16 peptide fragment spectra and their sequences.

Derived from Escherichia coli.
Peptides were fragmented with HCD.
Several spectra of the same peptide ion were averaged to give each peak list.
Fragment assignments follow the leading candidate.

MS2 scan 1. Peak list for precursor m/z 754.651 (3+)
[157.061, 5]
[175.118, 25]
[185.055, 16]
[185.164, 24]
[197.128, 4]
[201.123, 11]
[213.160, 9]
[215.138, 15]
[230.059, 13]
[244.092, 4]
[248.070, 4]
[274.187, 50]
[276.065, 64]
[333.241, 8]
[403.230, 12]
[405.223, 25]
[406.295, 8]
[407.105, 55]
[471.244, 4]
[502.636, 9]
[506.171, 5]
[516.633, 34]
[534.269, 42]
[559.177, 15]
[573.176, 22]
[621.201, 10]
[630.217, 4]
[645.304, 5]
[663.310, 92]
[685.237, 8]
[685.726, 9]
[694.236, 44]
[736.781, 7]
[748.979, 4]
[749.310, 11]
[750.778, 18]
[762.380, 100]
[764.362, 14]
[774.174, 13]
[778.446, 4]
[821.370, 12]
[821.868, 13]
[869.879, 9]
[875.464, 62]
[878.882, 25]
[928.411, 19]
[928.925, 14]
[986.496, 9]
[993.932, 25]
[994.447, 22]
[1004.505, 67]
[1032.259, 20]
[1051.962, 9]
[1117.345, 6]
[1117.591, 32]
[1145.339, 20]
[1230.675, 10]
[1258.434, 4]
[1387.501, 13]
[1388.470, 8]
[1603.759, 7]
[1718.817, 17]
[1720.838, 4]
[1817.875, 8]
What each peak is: 762.380 is y6 | 663.310 is y5 | 1004.505 is y8 | 276.065 is b2 | 875.464 is y7 | 407.105 is b3 | 274.187 is y2 | 534.269 is y4 | 1117.591 is y9 | 878.882 is y14++ | 993.932 is y16++ | 175.118 is y1 | 185.164 is internal LV-CO | 994.447 is y16++ isotope | 1032.259 is b8 | 1145.339 is b9 | 928.411 is y15++ | 928.925 is y15++ isotope | 774.174 is b6 | 821.868 is y13++ isotope | 403.230 is y3 | 821.370 is y13++ | 749.310 is parent-NH3+++ isotope | 621.201 is b5 | 1230.675 is y10 | 213.160 is internal LV | 986.496 is y8-H2O | 869.879 is y14-H2O++ | 1117.345 is a9 | 506.171 is b4 | 645.304 is y5-H2O | 1258.434 is b10 | 748.979 is parent-NH3+++ | 471.244 is internal ELVE | 248.070 is a2
Best match: C(cam)DMVDDEELLELVEMEVR, carrying a potassium ion in place of a proton (+37.956 Da) at an undetermined site
ID confidence: 99%
Not ruled out: none found

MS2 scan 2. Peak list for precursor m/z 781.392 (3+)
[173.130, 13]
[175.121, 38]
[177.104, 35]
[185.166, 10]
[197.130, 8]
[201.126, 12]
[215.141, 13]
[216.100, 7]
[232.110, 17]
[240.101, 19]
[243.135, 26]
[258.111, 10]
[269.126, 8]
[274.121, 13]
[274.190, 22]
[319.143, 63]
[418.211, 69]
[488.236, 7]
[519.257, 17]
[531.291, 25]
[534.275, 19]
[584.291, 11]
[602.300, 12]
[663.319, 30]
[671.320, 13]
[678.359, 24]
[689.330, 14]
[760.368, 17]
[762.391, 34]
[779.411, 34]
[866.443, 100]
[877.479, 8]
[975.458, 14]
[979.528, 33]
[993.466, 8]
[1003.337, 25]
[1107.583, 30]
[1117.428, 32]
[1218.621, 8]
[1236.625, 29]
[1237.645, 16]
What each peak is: 866.443 is y7 | 418.211 is b3 | 319.143 is b2 | 175.121 is y1 | 177.104 is a1 | 762.391 is y6-NH3 | 779.411 is y6 | 979.528 is y8 | 1107.583 is y9 | 1236.625 is y10 | 243.135 is internal IE | 531.291 is y4 | 678.359 is y5 | 240.101 is internal EQ-H2O | 519.257 is b4 | 760.368 is b7-H2O | 1237.645 is y10 isotope | 975.458 is b9-H2O | 689.330 is b6-H2O | 173.130 is internal VT-CO | 215.141 is internal IE-CO | 201.126 is internal VT | 602.300 is b5-H2O | 258.111 is internal EQ | 1218.621 is y10-H2O | 993.466 is b9 | 216.100 is internal QS
Best match: (cam)-FNVTTSAQSIEQLSTFLNER
ID confidence: 99%
Not ruled out: none found
Mods: carbamidomethylation on the N-terminus
Organism: Escherichia coli

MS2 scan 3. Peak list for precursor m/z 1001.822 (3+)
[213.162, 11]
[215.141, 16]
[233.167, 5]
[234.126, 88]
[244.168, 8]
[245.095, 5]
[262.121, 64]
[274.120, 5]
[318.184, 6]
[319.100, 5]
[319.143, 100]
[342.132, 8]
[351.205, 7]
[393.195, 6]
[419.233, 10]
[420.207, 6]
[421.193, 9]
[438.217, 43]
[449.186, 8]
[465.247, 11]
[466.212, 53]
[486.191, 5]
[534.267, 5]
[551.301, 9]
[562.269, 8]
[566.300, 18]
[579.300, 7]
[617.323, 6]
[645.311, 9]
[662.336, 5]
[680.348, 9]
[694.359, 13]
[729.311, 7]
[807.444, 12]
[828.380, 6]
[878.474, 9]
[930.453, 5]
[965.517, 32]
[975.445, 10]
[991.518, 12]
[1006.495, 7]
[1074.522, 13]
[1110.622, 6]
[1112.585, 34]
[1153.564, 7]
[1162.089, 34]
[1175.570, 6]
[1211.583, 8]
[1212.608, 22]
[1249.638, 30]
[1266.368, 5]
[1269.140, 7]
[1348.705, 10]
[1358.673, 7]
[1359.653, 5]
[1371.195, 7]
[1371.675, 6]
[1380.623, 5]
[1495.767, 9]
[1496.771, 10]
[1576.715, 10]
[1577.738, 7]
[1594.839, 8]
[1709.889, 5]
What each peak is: 319.143 is internal NGF | 1162.089 is y21++ | 1112.585 is y10 | 965.517 is y9 | 1249.638 is y11 | 1212.608 is y22++ | 566.300 is y5 | 694.359 is y6 | 991.518 is y18++ | 807.444 is y7 | 465.247 is y4 | 1348.705 is y12 | 1496.771 is y13 isotope | 419.233 is internal GFIT | 878.474 is y8 | 1495.767 is y13 | 449.186 is b4-H2O | 562.269 is b5-H2O | 342.132 is internal PED | 1594.839 is y14 | 1269.140 is y23++ | 1371.195 is y25++ | 1153.564 is y21-NH3++ | 351.205 is y3 | 828.380 is b15++ | 318.184 is internal GFI | 1371.675 is y25++ isotope | 486.191 is internal PEDGS | 245.095 is b2-H2O | 1709.889 is y15
Best match: (cm)-GFGFITPEDGSKDVFVHFSAIQTNGFK
ID confidence: 99%
Not ruled out: none found
Mods: carboxymethylation on the N-terminus
Organism: Escherichia coli

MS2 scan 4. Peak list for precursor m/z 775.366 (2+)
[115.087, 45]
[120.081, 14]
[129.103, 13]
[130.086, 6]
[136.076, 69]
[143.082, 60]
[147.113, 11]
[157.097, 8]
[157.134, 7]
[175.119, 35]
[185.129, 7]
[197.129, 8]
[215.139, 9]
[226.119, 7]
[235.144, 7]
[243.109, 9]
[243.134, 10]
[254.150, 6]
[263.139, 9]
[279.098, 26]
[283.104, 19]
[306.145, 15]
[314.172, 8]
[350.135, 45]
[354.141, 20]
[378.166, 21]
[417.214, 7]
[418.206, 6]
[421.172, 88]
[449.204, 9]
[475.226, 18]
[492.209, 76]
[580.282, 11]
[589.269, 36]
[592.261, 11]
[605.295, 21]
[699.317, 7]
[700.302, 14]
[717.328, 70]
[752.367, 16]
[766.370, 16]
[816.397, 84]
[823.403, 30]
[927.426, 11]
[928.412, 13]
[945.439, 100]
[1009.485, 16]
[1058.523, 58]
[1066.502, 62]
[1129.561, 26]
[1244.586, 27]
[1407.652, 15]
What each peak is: 945.439 is y8 | 421.172 is b3 | 816.397 is y7 | 492.209 is b4 | 717.328 is y6 | 136.076 is Imm-Y | 143.082 is b1 | 1058.523 is y9 | 350.135 is internal YDA | 115.087 is a1 | 589.269 is y5 | 175.119 is y1 | 1244.586 is y11 | 279.098 is internal YD | 1129.561 is y10 | 605.295 is b5 | 475.226 is y4 | 1407.652 is y12 | 306.145 is b2 | 700.302 is y6-NH3 | 928.412 is y8-NH3 | 927.426 is y8-H2O | 243.134 is internal LE | 215.139 is internal LE-CO | 243.109 is internal QN | 314.172 is internal ALE | 699.317 is y6-H2O | 157.134 is internal AL-CO | 185.129 is internal AL | 418.206 is y3
Best match: (carb)-VYDALEVQNGNER
ID confidence: 99%
Not ruled out: none found
Mods: carbamylation on the N-terminus
Organism: Escherichia coli

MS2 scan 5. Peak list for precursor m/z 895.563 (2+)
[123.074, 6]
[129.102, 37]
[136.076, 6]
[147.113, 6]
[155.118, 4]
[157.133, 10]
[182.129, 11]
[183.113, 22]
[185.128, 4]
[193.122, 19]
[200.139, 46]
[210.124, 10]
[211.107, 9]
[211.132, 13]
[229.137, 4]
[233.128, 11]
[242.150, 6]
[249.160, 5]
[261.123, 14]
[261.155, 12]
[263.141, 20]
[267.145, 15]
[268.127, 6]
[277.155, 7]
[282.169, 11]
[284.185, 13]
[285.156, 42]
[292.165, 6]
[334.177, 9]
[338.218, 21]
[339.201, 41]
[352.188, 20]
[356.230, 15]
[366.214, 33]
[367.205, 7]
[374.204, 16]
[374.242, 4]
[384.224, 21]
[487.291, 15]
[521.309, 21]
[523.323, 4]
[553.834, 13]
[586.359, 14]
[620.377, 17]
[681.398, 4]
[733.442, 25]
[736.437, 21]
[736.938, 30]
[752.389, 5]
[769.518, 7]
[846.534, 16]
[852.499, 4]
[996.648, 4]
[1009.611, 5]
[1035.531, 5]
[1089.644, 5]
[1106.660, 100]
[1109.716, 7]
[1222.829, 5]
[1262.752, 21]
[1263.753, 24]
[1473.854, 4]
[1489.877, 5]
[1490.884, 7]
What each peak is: 129.102 is y1-H2O | 277.155 is b2 | 769.518 is y7 | 147.113 is y1 | 136.076 is Imm-Y | 249.160 is a2 | 996.648 is y9 | 681.398 is b5
Best match: IYYKLLNLPLSILVK
ID confidence: 90%
Not ruled out: none found
Mods: none
Organism: Escherichia coli

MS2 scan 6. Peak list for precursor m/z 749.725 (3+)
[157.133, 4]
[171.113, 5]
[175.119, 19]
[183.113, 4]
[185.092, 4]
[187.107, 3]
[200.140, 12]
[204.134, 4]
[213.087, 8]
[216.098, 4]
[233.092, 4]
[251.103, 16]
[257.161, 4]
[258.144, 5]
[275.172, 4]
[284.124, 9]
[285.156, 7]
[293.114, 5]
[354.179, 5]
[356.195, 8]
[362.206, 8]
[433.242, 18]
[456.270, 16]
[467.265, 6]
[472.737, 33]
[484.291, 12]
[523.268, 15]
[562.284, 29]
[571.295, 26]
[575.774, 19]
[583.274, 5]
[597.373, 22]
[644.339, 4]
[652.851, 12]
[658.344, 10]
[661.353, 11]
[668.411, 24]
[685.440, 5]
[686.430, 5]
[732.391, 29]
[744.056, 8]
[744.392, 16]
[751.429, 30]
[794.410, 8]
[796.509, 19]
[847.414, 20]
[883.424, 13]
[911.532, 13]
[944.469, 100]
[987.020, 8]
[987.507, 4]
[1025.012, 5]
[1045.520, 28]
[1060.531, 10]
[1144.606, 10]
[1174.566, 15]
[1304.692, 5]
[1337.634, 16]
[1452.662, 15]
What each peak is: 944.469 is y9 | 472.737 is y9++ | 732.391 is y7 | 562.284 is y5 | 1045.520 is y10 | 668.411 is b7 | 597.373 is b6 | 847.414 is y8 | 796.509 is b8 | 433.242 is y4 | 1337.634 is y12 | 744.392 is parent-NH3+++ isotope | 523.268 is y10++ | 1174.566 is y11 | 200.140 is b2 | 484.291 is b5 | 661.353 is y6 | 284.124 is internal PDA | 213.087 is internal PD | 744.056 is parent-NH3+++ | 362.206 is y3 | 356.195 is internal AGNL | 285.156 is internal GNL | 467.265 is b5-NH3 | 583.274 is internal PDAVEA | 171.113 is internal AV | 293.114 is internal YE | 354.179 is b4-NH3 | 258.144 is y2-NH3 | 216.098 is internal SQ | 987.507 is y18-NH3++ | 275.172 is y2 | 257.161 is b3 | 185.092 is internal PD-CO | 183.113 is b2-NH3
Best match: KAGNLIAKNYETPDAVEASQK
ID confidence: 99%
Not ruled out: none found
Mods: none
Organism: Escherichia coli

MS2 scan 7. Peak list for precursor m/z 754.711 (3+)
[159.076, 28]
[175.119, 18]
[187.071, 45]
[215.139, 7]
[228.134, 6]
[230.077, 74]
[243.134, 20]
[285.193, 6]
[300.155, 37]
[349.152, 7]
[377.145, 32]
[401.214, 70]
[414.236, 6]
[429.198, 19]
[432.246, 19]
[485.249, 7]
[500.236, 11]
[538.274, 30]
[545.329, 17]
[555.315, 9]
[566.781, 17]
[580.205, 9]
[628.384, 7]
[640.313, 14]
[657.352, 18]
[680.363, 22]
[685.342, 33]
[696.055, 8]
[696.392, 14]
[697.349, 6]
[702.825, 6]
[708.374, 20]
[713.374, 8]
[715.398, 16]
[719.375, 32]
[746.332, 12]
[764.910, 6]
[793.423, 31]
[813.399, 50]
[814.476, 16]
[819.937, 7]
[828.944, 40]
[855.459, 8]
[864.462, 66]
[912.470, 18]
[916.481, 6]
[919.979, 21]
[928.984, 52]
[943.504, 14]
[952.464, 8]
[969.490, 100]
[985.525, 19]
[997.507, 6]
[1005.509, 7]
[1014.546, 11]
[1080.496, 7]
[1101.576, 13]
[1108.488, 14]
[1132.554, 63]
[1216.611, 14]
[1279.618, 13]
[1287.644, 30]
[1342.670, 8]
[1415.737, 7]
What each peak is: 187.071 is b2 | 300.155 is b3 | 159.076 is a2 | 429.198 is b4 | 985.525 is y9-CH4SO | 432.246 is y4 | 545.329 is y5 | 500.236 is b5 | 414.236 is y4-H2O
Best match: DALEAAGLKADSAEVS(ac)M(ox)IPSTK
ID confidence: 90%
Not ruled out: none found
Mods: acetylation on S16 and oxidation on M17
Organism: Escherichia coli

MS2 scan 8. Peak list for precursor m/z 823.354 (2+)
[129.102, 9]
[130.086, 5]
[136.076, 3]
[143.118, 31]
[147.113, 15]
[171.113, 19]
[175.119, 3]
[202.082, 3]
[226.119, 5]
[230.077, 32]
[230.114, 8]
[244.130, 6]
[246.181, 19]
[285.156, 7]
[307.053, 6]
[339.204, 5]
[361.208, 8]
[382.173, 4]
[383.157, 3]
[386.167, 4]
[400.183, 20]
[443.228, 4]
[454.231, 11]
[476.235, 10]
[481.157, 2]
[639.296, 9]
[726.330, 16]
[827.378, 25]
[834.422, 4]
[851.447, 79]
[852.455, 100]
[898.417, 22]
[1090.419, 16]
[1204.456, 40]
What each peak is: 143.118 is a2 | 827.378 is y7 | 898.417 is y8 | 400.183 is b4 | 246.181 is y2 | 171.113 is b2 | 726.330 is y6 | 147.113 is y1 | 476.235 is y4 | 129.102 is y1-H2O | 639.296 is y5 | 361.208 is y3 | 285.156 is b3 | 130.086 is y1-NH3 | 382.173 is b4-H2O | 136.076 is Imm-Y | 383.157 is b4-NH3 | 481.157 is internal SYDD
Best match: GLNDVNC(diox)ATSYDDVK
ID confidence: 99%
Not ruled out: none found
Mods: dioxidation on C7
Organism: Escherichia coli

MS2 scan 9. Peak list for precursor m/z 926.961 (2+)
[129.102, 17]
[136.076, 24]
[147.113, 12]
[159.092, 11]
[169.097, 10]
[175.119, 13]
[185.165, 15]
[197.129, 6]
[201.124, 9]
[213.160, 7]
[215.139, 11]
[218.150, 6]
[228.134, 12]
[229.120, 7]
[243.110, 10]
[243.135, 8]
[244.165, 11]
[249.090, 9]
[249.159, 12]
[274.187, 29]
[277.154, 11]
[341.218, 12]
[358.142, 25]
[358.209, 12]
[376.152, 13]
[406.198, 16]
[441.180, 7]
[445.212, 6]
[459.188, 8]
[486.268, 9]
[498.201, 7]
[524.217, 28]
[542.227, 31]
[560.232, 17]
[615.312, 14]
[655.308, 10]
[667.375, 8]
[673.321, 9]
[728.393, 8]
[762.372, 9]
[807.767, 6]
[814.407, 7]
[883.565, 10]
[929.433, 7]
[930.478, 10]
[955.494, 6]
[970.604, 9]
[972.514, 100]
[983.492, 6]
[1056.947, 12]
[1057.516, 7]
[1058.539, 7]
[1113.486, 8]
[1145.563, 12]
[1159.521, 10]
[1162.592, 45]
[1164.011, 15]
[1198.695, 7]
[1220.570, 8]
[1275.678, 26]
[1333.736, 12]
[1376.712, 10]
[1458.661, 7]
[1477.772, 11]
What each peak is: 972.514 is y8 | 1162.592 is y9 | 1275.678 is y10 | 358.142 is b3-H2O | 129.102 is y1-H2O | 560.232 is b5-H2O | 615.312 is y5 | 376.152 is b3 | 358.209 is y3 | 147.113 is y1 | 1145.563 is y9-NH3 | 159.092 is Imm-W | 244.165 is y2 | 1477.772 is y12 | 215.139 is internal TL | 1376.712 is y11 | 243.110 is internal QN | 486.268 is y4 | 673.321 is b6-H2O | 201.124 is a2 | 249.090 is internal M(ox)T | 728.393 is y6 | 243.135 is internal LE | 459.188 is b4-H2O | 229.120 is b2 | 197.129 is internal TL-H2O | 955.494 is y8-NH3
Best match: EVM(ox)TTLW(kyn)PFLEQNPK
ID confidence: 99%
Not ruled out: none found
Mods: oxidation on M3 and oxidation to kynurenine on W7
Organism: Escherichia coli

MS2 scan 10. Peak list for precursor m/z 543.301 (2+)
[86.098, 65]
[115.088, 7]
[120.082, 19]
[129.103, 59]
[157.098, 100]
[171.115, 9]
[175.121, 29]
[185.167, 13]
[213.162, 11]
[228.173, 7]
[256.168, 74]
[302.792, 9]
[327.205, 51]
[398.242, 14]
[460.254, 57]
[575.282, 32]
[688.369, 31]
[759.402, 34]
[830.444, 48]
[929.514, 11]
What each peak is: 157.098 is b1 | 256.168 is b2 | 86.098 is Imm-L/I | 129.103 is a1 | 460.254 is y4 | 327.205 is b3 | 830.444 is y8 | 759.402 is y7 | 575.282 is y5 | 688.369 is y6 | 175.121 is y1 | 398.242 is b4 | 929.514 is y9 | 171.115 is internal VA | 228.173 is a2
Best match: (carb)-LVAAIDGIDR
ID confidence: 99%
Not ruled out: none found
Mods: carbamylation on the N-terminus
Organism: Escherichia coli

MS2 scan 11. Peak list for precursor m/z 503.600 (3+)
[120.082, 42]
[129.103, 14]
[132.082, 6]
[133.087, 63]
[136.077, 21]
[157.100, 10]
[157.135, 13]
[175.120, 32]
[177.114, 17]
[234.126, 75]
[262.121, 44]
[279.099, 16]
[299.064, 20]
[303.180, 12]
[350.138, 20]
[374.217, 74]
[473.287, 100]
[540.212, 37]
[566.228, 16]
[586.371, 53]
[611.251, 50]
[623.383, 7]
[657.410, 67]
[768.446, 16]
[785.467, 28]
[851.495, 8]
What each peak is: 473.287 is y4 | 234.126 is a2 | 374.217 is y3 | 657.410 is y6 | 586.371 is y5 | 611.251 is b5 | 262.121 is b2 | 120.082 is Imm-F | 540.212 is b4 | 175.120 is y1 | 785.467 is y7 | 136.077 is Imm-Y | 350.138 is internal YDA | 279.099 is internal YD | 768.446 is y7-NH3 | 303.180 is y2
Best match: (cam)-GFYDAIQALVAQR
ID confidence: 99%
Not ruled out: none found
Mods: carbamidomethylation on the N-terminus
Organism: Escherichia coli

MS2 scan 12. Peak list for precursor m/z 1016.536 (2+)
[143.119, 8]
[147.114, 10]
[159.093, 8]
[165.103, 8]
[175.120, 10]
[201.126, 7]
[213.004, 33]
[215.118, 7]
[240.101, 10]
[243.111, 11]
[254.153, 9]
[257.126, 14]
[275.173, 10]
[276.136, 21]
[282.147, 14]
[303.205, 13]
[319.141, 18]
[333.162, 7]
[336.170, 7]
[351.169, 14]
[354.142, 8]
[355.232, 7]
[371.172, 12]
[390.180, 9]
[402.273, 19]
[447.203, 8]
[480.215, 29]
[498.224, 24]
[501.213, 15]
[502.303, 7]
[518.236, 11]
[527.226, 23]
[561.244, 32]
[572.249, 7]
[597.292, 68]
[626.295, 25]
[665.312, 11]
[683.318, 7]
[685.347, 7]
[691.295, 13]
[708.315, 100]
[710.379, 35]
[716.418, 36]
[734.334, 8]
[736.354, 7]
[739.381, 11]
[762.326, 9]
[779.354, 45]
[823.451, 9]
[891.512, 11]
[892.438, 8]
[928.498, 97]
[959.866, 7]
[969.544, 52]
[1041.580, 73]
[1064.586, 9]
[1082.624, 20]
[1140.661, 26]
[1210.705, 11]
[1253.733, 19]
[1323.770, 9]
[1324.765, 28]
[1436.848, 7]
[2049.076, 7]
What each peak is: 708.315 is b5 | 928.498 is y8 | 1041.580 is y9 | 779.354 is b6 | 716.418 is y6 | 561.244 is b4 | 1324.765 is y12 | 1140.661 is y10 | 626.295 is internal PDWQV | 527.226 is internal PDWQ | 402.273 is y4 | 1253.733 is y11 | 319.141 is b2 | 257.126 is internal QQ | 303.205 is y3 | 691.295 is b5-NH3 | 371.172 is internal QQN | 243.111 is internal QN | 518.236 is internal QQNF | 147.114 is y1 | 762.326 is b6-NH3 | 390.180 is internal QNF | 447.203 is b3 | 159.093 is Imm-W | 892.438 is b7 | 683.318 is internal PDWQVG | 333.162 is internal NFA | 215.118 is internal QN-CO
Best match: (carb)-FQQNFALVLPDWQVGVK
ID confidence: 99%
Not ruled out: none found
Mods: carbamylation on the N-terminus
Organism: Escherichia coli

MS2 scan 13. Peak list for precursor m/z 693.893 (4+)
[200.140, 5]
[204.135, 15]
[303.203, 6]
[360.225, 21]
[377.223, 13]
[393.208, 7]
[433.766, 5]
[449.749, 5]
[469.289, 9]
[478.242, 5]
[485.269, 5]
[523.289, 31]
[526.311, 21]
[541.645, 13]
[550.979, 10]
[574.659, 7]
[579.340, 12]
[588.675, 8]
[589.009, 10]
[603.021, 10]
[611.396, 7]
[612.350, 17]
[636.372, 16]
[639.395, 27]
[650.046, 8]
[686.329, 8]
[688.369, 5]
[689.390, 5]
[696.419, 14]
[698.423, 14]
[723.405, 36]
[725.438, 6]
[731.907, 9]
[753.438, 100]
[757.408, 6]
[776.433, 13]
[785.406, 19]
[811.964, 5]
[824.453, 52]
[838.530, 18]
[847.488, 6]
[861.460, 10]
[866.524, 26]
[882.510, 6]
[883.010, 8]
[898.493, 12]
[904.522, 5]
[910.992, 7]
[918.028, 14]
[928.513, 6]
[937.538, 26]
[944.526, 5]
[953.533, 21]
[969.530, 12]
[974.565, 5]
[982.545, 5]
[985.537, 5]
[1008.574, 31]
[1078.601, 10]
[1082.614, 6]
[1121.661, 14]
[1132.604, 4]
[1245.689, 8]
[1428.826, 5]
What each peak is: 824.453 is y8 | 723.405 is y7 | 1008.574 is y10 | 523.289 is y5 | 937.538 is y9 | 360.225 is y4 | 953.533 is y18++ | 636.372 is y6 | 204.135 is y2 | 1121.661 is y11 | 686.329 is internal PDHKHA | 847.488 is y16++ | 303.203 is y3 | 689.390 is parent-H2O++++ | 478.242 is internal PDHK | 1428.826 is y14 | 944.526 is y18-H2O++
Best match: (cm)-ARIAGINIPDHKHAVIALTSIYGVGK
ID confidence: 98%
Not ruled out: none found
Mods: carboxymethylation on the N-terminus
Organism: Escherichia coli

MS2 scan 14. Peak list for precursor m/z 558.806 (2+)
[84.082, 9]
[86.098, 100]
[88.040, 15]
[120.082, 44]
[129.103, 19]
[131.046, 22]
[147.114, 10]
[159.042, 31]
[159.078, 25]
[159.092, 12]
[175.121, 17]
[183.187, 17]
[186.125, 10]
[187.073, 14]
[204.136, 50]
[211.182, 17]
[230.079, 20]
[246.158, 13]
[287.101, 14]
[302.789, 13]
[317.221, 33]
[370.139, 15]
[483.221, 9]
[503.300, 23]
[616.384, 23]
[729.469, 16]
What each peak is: 86.098 is Imm-L/I | 204.136 is y2 | 317.221 is y3 | 159.042 is b1 | 159.078 is internal GT | 503.300 is y4 | 616.384 is y5 | 131.046 is a1 | 230.079 is b2 | 129.103 is y1-H2O | 729.469 is y6 | 88.040 is Imm-D | 370.139 is b4-H2O | 287.101 is b3 | 159.092 is Imm-W | 186.125 is y2-H2O | 147.114 is y1 | 483.221 is b5-H2O | 84.082 is Imm-K-NH3
Best match: (carb)-DAGTLLWLGK
ID confidence: 99%
Not ruled out: none found
Mods: carbamylation on the N-terminus
Organism: Escherichia coli

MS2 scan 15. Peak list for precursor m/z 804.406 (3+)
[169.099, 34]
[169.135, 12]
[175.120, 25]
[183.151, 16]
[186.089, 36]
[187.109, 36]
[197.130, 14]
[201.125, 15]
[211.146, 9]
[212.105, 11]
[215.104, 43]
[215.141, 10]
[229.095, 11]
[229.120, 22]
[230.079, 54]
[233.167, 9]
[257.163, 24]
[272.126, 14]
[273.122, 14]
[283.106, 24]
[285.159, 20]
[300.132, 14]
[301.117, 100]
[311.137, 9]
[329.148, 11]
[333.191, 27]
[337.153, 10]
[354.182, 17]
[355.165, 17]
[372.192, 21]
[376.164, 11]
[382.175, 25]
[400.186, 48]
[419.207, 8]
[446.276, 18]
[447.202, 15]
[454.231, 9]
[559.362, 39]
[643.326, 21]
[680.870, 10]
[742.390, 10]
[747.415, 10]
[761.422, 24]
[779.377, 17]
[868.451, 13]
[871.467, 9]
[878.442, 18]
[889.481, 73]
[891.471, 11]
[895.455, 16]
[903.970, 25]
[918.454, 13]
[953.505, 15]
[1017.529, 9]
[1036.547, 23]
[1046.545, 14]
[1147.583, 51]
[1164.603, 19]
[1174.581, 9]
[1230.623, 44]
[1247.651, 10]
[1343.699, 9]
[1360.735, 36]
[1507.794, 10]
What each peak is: 301.117 is internal DGGA | 889.481 is y8 | 230.079 is internal DGG | 1147.583 is y10-NH3 | 400.186 is b5 | 215.104 is b2 | 559.362 is y5 | 1360.735 is y12-CH4SO | 187.109 is a2 | 186.089 is internal GGA | 333.191 is y3 | 175.120 is y1 | 382.175 is b5-H2O | 761.422 is y7 | 1036.547 is y9 | 229.120 is internal DI | 372.192 is a5 | 285.159 is internal GGAV | 1164.603 is y10 | 446.276 is y4 | 201.125 is internal DI-CO | 272.126 is b3 | 329.148 is b4 | 229.095 is internal NN | 376.164 is internal NNF | 1247.651 is y11-CH4SO | 1507.794 is y13-CH4SO | 871.467 is y8-H2O | 311.137 is b4-H2O
Best match: VDGGAVA(me3)NNFLM(ox)QFQSDILGTR
ID confidence: 99%
Not ruled out: none found
Mods: trimethylation on A7 and oxidation on M12
Organism: Escherichia coli

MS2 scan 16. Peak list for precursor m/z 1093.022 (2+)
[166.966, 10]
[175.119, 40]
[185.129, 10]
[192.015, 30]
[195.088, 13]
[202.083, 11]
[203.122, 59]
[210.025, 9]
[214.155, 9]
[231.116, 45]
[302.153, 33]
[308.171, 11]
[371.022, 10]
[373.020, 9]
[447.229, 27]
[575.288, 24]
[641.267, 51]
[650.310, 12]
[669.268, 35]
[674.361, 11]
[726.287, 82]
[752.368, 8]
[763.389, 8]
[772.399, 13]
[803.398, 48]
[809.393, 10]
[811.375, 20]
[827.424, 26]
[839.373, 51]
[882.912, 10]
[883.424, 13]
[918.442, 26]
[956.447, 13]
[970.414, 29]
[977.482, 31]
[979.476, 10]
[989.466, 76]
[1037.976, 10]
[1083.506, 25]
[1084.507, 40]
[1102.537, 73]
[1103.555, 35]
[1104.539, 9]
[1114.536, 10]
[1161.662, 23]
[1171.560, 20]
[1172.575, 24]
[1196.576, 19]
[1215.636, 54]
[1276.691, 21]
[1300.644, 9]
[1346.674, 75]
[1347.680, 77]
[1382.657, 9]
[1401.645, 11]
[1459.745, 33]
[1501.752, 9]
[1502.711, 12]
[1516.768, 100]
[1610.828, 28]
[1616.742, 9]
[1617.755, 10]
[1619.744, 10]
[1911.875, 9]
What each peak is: 1516.768 is y15 | 726.287 is b7 | 1347.680 is y13 isotope | 989.466 is y10 | 1346.674 is y13 | 1102.537 is y11 | 1215.636 is y12 | 641.267 is a6 | 839.373 is b8 | 803.398 is y8 | 175.119 is y1 | 1084.507 is parent-NH3++ | 1103.555 is y11 isotope | 669.268 is b6 | 302.153 is internal GIM | 1459.745 is y14 | 970.414 is b9 | 447.229 is y5 | 827.424 is y16++ | 918.442 is y9 | 1083.506 is b10 | 575.288 is y6 | 811.375 is a8 | 1196.576 is b11 | 195.088 is internal HG | 883.424 is y17-NH3++ | 674.361 is y7 | 308.171 is internal HGI | 185.129 is b2 | 1382.657 is b13
Best match: ALCDEHGIMLIADEVQSGAGR
ID confidence: 99%
Not ruled out: none found
Mods: none
Organism: Escherichia coli